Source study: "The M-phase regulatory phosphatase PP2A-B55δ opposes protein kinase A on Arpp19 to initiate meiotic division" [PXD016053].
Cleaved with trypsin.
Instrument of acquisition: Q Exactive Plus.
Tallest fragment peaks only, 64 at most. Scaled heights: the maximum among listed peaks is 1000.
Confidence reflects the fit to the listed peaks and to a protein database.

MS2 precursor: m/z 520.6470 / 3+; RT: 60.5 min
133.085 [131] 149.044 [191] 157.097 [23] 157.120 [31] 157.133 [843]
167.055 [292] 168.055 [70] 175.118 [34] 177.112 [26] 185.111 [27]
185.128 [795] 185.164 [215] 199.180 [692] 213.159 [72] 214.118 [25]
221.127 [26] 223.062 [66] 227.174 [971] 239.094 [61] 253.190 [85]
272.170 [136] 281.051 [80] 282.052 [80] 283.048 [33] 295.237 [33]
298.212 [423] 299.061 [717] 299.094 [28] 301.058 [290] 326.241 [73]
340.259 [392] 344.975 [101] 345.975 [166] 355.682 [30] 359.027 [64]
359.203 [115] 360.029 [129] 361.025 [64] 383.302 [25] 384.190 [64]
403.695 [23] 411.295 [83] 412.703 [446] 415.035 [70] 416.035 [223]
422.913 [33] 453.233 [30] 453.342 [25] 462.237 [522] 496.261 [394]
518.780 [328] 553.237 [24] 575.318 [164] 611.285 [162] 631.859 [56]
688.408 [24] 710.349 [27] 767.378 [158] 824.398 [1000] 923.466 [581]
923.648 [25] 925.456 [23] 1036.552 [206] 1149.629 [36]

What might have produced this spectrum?
ALLLLLVGGVDHSPR [very strong, 99%]

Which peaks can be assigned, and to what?
y8 824.398
internal LL 227.174
a2 157.133
b2 185.128
internal LL-28 199.180
y9 923.466
y9^2+ 462.237
y8^2+ 412.703
b3 298.212
y4 496.261
internal LLL 340.259
y10^2+ 518.780
internal LV-28 185.164
y10 1036.552
y11^2+ 575.318
y5 611.285
y7 767.378
y2 272.170
y3 359.203
b4 411.295
internal LLV 326.241
internal LV 213.159
y7^2+ 384.190
y12^2+ 631.859
y11 1149.629
y1 175.118
y9-18^2+ 453.233
y6^2+ 355.682
y6 710.349
internal VGG 214.118
a4 383.302
internal LLLL 453.342
y13^2+ 688.408
y8-18^2+ 403.695
internal VG 157.097